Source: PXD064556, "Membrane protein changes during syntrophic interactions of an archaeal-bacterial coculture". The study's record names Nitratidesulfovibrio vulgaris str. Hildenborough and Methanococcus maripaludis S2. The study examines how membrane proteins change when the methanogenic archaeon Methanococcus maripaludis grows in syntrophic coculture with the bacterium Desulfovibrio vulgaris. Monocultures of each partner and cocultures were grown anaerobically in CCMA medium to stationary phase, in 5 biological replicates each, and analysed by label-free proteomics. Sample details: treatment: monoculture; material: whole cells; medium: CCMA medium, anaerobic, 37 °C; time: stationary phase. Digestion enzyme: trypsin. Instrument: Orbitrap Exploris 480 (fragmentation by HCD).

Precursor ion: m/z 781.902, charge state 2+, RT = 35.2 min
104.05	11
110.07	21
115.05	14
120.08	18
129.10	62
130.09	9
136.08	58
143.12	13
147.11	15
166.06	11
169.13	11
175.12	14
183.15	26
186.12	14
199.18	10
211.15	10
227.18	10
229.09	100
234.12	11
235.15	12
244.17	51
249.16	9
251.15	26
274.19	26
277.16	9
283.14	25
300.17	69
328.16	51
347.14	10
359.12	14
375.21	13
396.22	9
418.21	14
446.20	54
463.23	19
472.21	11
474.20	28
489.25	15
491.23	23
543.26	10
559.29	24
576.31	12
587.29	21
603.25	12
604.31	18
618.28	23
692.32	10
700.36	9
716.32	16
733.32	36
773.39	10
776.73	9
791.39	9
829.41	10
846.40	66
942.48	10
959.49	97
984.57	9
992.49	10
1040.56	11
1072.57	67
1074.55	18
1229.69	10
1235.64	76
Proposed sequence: GGNVYIIIDENMPK, probability 99%
Formula: C69H111N17O22S
Calculated mass: 1561.7810 Da
Intensity explained: 67%
Bonds covered: 11 of 13
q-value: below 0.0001
Protein: Protein-glutamate methylesterase/protein-glutamine glutaminase (cheB, P62647)
Protein positions: 258-271
Organism: Methanococcus maripaludis
Measured neutral mass: 1561.789 Da
Annotation:
104.05	11 (imm M)
110.07	21 (none)
115.05	14 (b2)
120.08	18 (none)
129.10	62 (y1-H2O)
130.09	9 (y1-NH3)
136.08	58 (imm Y)
143.12	13 (none)
147.11	15 (y1)
166.06	11 (none)
169.13	11 (none)
175.12	14 (none)
183.15	26 (none)
186.12	14 (none)
199.18	10 (int(II-CO))
211.15	10 (none)
227.18	10 (int(II))
229.09	100 (b3)
234.12	11 (none)
235.15	12 (none)
244.17	51 (y2)
249.16	9 (int(YI-CO))
251.15	26 (none)
274.19	26 (none)
277.16	9 (int(YI))
283.14	25 (none)
300.17	69 (a4)
328.16	51 (b4)
347.14	10 (none)
359.12	14 (int(DEN))
375.21	13 (y3)
396.22	9 (none)
418.21	14 (none)
446.20	54 (none)
463.23	19 (a5)
472.21	11 (none)
474.20	28 (b5-NH3)
489.25	15 (y4)
491.23	23 (b5)
543.26	10 (none)
559.29	24 (none)
576.31	12 (a6)
587.29	21 (b6-NH3)
603.25	12 (none)
604.31	18 (b6)
618.28	23 (none)
692.32	10 (none)
700.36	9 (b7-NH3)
716.32	16 (none)
733.32	36 (y6)
773.39	10 (prec-NH3++)
776.73	9 (none)
791.39	9 (none)
829.41	10 (none)
846.40	66 (y7)
942.48	10 (none)
959.49	97 (y8)
984.57	9 (none)
992.49	10 (none)
1040.56	11 (none)
1072.57	67 (y9)
1074.55	18 (b10)
1229.69	10 (none)
1235.64	76 (y10)